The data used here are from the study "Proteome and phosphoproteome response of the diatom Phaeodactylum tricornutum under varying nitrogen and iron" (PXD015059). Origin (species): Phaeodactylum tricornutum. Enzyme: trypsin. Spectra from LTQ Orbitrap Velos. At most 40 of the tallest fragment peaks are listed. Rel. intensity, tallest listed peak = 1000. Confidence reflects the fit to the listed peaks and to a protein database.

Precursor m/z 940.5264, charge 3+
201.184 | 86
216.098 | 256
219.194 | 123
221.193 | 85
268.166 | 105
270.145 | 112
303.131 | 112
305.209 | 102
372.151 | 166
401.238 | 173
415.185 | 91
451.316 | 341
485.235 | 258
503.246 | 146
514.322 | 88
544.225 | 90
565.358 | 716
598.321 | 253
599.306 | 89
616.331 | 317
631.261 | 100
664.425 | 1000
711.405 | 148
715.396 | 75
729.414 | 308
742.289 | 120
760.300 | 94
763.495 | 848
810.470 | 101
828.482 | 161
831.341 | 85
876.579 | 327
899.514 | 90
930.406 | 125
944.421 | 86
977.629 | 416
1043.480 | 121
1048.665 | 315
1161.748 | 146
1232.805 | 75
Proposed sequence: SQSSLLIVAEDVESEALATLVVNK[+304.2054]
Match probability: 0.99
Modifications: an iTRAQ 8-plex tag on K24
Elemental formula: C116[13C]7H211N30[15N]O43
Cleavages seen: 16 of 23
Protein: Mitochondria-targeted chaperonin (CPN60_1, B7FQ72)
Organism: Phaeodactylum tricornutum
Precursor neutral mass: 2818.557 Da
Order not shown by the fragments: S1-Q2, S4-L5, E10-E15
Identified fragments:
664.425  y3
763.495  y4
565.358  y2
977.629  y6
451.316  y1
876.579  y5
616.331  b6
1048.665  y7
729.414  b7
485.235  b5-H2O
216.098  b2
598.321  b6-H2O
401.238  internal SSLL
372.151  b4-H2O
828.482  b8
711.405  b7-H2O
1161.748  y8
503.246  b5
303.131  b3
810.470  b8-H2O
415.185  internal VAED
899.514  b9
599.306  b6-NH3
1232.805  y9